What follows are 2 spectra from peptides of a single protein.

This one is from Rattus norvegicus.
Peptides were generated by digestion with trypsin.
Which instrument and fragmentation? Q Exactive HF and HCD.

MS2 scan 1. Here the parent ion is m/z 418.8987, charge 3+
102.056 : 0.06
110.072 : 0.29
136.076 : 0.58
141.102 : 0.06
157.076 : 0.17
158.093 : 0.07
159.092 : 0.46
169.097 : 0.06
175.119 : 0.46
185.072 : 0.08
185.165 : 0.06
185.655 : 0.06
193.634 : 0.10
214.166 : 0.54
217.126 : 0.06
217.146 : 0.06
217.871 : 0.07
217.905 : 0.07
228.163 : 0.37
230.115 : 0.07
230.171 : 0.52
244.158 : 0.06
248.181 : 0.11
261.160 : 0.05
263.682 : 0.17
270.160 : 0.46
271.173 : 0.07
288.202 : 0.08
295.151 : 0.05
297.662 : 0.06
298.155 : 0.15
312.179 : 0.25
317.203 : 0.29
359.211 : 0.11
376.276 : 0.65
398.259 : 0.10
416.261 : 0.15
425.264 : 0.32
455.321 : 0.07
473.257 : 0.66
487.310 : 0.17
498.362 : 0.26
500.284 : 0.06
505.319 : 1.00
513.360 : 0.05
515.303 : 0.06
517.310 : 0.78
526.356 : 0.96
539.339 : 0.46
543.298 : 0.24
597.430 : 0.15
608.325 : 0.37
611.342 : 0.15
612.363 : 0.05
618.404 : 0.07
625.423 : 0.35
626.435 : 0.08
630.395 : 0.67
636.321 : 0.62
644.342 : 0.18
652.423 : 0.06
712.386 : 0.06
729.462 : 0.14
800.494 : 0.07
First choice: [TMT6plex]-SPETWIHR
Probability: 99%
Peak identities:
102.056 : 0.06 imm. E
110.072 : 0.29 imm. H
136.076 : 0.58 n/a
141.102 : 0.06 n/a
157.076 : 0.17 n/a
158.093 : 0.07 y1-NH3
159.092 : 0.46 imm. W
169.097 : 0.06 n/a
175.119 : 0.46 y1
185.072 : 0.08 n/a
185.165 : 0.06 n/a
185.655 : 0.06 n/a
193.634 : 0.10 n/a
214.166 : 0.54 n/a
217.126 : 0.06 n/a
217.146 : 0.06 n/a
217.871 : 0.07 n/a
217.905 : 0.07 n/a
228.163 : 0.37 n/a
230.115 : 0.07 n/a
230.171 : 0.52 whole tag
244.158 : 0.06 n/a
248.181 : 0.11 n/a
261.160 : 0.05 n/a
263.682 : 0.17 n/a
270.160 : 0.46 n/a
271.173 : 0.07 n/a
288.202 : 0.08 n/a
295.151 : 0.05 y2-NH3
297.662 : 0.06 y4-NH3²⁺
298.155 : 0.15 n/a
312.179 : 0.25 y2
317.203 : 0.29 b1
359.211 : 0.11 n/a
376.276 : 0.65 n/a
398.259 : 0.10 n/a
416.261 : 0.15 n/a
425.264 : 0.32 y3
455.321 : 0.07 n/a
473.257 : 0.66 n/a
487.310 : 0.17 n/a
498.362 : 0.26 n/a
500.284 : 0.06 n/a
505.319 : 1.00 n/a
513.360 : 0.05 n/a
515.303 : 0.06 a3
517.310 : 0.78 n/a
526.356 : 0.96 n/a
539.339 : 0.46 n/a
543.298 : 0.24 b3
597.430 : 0.15 n/a
608.325 : 0.37 n/a
611.342 : 0.15 y4
612.363 : 0.05 n/a
618.404 : 0.07 n/a
625.423 : 0.35 n/a
626.435 : 0.08 n/a
630.395 : 0.67 n/a
636.321 : 0.62 n/a
644.342 : 0.18 b4
652.423 : 0.06 n/a
712.386 : 0.06 y5
729.462 : 0.14 n/a
800.494 : 0.07 n/a

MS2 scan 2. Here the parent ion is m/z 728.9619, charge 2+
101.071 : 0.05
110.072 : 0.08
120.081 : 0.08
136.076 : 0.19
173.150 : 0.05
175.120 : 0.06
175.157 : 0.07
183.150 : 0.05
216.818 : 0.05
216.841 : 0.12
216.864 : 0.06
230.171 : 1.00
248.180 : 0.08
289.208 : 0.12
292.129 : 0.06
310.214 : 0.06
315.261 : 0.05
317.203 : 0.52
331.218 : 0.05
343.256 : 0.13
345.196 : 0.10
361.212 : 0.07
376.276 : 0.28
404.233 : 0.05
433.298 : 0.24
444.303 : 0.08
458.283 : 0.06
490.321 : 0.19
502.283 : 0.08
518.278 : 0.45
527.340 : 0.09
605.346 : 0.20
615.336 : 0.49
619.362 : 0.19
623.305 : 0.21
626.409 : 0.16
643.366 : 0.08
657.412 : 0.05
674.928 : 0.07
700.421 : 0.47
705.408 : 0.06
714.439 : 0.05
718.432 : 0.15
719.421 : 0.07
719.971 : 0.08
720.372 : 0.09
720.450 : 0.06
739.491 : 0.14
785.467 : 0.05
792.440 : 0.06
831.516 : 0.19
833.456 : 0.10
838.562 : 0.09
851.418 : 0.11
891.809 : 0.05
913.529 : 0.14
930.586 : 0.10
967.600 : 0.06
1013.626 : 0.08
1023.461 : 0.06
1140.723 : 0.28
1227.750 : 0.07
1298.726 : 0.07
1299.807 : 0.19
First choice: [TMT6plex]-SPIVLVENK[TMT6plex]
Probability: 99%
Peak identities:
101.071 : 0.05 n/a
110.072 : 0.08 n/a
120.081 : 0.08 n/a
136.076 : 0.19 n/a
173.150 : 0.05 n/a
175.120 : 0.06 n/a
175.157 : 0.07 n/a
183.150 : 0.05 n/a
216.818 : 0.05 n/a
216.841 : 0.12 n/a
216.864 : 0.06 n/a
230.171 : 1.00 whole tag
248.180 : 0.08 n/a
289.208 : 0.12 a1
292.129 : 0.06 n/a
310.214 : 0.06 int. PIV
315.261 : 0.05 n/a
317.203 : 0.52 b1
331.218 : 0.05 n/a
343.256 : 0.13 n/a
345.196 : 0.10 n/a
361.212 : 0.07 n/a
376.276 : 0.28 y1
404.233 : 0.05 n/a
433.298 : 0.24 n/a
444.303 : 0.08 n/a
458.283 : 0.06 n/a
490.321 : 0.19 y2
502.283 : 0.08 n/a
518.278 : 0.45 n/a
527.340 : 0.09 b3
605.346 : 0.20 n/a
615.336 : 0.49 n/a
619.362 : 0.19 y3
623.305 : 0.21 n/a
626.409 : 0.16 b4
643.366 : 0.08 n/a
657.412 : 0.05 n/a
674.928 : 0.07 n/a
700.421 : 0.47 y4-H2O
705.408 : 0.06 n/a
714.439 : 0.05 n/a
718.432 : 0.15 y4
719.421 : 0.07 n/a
719.971 : 0.08 n/a
720.372 : 0.09 n/a
720.450 : 0.06 precursor-NH3²⁺
739.491 : 0.14 b5
785.467 : 0.05 n/a
792.440 : 0.06 n/a
831.516 : 0.19 y5
833.456 : 0.10 n/a
838.562 : 0.09 b6
851.418 : 0.11 n/a
891.809 : 0.05 n/a
913.529 : 0.14 n/a
930.586 : 0.10 y6
967.600 : 0.06 b7
1013.626 : 0.08 n/a
1023.461 : 0.06 n/a
1140.723 : 0.28 y8
1227.750 : 0.07 n/a
1298.726 : 0.07 n/a
1299.807 : 0.19 n/a

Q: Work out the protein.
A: Protein prenyltransferase alpha subunit repeat containing 1 (Ptar1, D3ZWG9).

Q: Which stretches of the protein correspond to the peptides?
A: SPIVLVENK (129-137), SPETWIHR (220-227).

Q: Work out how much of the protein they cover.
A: A total of 17 of 509 residues (3%).